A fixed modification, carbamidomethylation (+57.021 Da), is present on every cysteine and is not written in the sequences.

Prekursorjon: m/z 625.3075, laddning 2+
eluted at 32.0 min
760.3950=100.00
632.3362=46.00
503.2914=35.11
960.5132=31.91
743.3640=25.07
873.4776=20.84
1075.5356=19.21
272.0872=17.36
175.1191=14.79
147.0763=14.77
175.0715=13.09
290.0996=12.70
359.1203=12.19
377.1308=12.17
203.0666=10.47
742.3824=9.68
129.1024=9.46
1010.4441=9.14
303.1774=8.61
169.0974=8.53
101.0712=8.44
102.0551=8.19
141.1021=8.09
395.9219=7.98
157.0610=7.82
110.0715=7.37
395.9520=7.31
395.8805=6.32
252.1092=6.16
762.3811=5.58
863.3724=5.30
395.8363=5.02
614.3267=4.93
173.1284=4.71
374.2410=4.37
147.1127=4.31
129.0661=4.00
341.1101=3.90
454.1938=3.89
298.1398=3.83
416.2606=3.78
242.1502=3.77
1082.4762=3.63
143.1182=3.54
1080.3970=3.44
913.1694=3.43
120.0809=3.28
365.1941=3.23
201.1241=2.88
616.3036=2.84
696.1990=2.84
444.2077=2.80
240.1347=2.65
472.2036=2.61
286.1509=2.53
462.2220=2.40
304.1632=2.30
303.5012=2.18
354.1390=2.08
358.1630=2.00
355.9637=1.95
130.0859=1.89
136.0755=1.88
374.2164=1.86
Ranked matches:
  SSDSLQESLQR	very strong, 99%
Molecular formula: C49H84N16O22
Mass error: +4.7 ppm
Protein: mitogen-activated protein kinase kinase (A0A3Q0KDI9)
Species: Schistosoma mansoni
Precursor neutral mass: 1248.600 Da
Order not shown by the fragments: none
Peaks accounted for:
101.0712	imm. Q
102.0551	imm. E
147.0763	a2
157.0610	b2-H2O
173.1284	internal-SL-CO
175.0715	b2
175.1191	y1
201.1241	internal-SL
203.0666	internal-SD
242.1502	internal-LQ
272.0872	b3-H2O
286.1509	y2-NH3
290.0996	b3
303.1774	y2
359.1203	b4-H2O
377.1308	b4
416.2606	y3
444.2077	internal-DSLQ
472.2036	b5-H2O
503.2914	y4
614.3267	y5-H2O
616.3036	precursor-H2O²⁺
632.3362	y5
742.3824	y6-H2O
743.3640	y6-NH3
760.3950	y6
873.4776	y7
960.5132	y8
1075.5356	y9

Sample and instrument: Sample source (organism): Schistosoma mansoni. Sample details: material: esophageal fragment; time: adult, 45 days after mouse infection. Digest: trypsin.